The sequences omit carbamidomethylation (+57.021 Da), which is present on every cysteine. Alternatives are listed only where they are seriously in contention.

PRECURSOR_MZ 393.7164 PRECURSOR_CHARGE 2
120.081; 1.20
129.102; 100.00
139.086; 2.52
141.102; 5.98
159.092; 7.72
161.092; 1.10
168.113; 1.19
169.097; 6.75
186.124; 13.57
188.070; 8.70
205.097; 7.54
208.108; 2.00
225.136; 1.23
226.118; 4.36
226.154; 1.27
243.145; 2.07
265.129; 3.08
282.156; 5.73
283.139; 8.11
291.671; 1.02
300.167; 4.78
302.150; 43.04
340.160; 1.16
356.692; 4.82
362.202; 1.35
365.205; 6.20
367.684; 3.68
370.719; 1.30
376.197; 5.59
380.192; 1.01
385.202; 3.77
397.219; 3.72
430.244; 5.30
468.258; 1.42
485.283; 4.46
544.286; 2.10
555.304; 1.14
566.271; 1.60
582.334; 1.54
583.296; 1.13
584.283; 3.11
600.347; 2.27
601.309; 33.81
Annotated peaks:
302.15 y2
601.31 y5
186.12 b2
159.09 immonium W
205.10 y1
169.10 b2-NH3
365.21 y6^2
430.24 y3
356.69 y6-NH3^2
300.17 internal KGN
485.28 b5
226.12 b3-NH3
385.20 precursor-NH3^2
397.22 internal GNKP
584.28 y5-NH3
544.29 y4
243.15 b3
582.33 b6
468.26 b5-NH3
226.15 internal KP
225.14 b3-H2O
168.11 b2-H2O
340.16 b4-NH3
291.67 b6^2
Top candidate: GKGNKPW (99%)
Modified residues: none; Chemical formula: C36H55N11O9; Theoretical neutral mass: 785.4184 Da; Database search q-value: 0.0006; Protein match: Small ribosomal subunit protein eS4, X isoform (RPS4X, P62701); Location: 229-235; Termini: one end was not made by the enzyme

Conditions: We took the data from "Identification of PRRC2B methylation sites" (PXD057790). Organism(s): Homo sapiens. The proteins had been digested by chymotrypsin. Spectra were acquired by HCD fragmentation; the instrument was Q Exactive.